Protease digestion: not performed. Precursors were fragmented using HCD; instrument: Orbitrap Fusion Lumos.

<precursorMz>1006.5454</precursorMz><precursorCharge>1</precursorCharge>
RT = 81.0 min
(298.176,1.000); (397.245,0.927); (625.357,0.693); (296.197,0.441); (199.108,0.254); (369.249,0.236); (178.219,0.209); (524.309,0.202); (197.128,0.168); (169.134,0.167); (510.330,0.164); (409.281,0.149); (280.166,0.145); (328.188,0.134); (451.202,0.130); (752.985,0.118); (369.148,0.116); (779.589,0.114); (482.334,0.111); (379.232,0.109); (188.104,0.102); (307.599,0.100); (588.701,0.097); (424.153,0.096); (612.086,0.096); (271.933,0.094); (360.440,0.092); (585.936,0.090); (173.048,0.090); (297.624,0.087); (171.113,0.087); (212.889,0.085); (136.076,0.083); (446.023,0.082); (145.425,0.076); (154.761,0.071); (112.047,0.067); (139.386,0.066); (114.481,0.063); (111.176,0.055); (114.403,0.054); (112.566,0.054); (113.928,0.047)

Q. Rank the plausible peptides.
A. TPVVLDLSY - 99%

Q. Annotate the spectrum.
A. 298.18 b3+, 397.25 b4+, 625.36 b6+, 296.20 int. PVV, 199.11 b2+, 369.25 a4+, 524.31 int. PVVLD, 197.13 int. PV, 169.13 int. PV-CO, 510.33 b5+, 409.28 int. PVVL, 328.19 int. VLD, 482.33 a5+, 379.23 b4-H2O+, 171.11 a2+, 136.08 imm Y

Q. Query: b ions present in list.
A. b2, b3, b4, b5 and b6.

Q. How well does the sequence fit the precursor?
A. The calculated value is m/z 1006.5455, and the resulting error is -0.1 ppm.

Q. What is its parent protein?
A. Protein NYNRIN (NYNRIN, Q9P2P1), residues 1226 to 1234.

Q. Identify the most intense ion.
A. That peak, m/z 298.176, is b3+: the first 3 residues (TPV), charge 1+.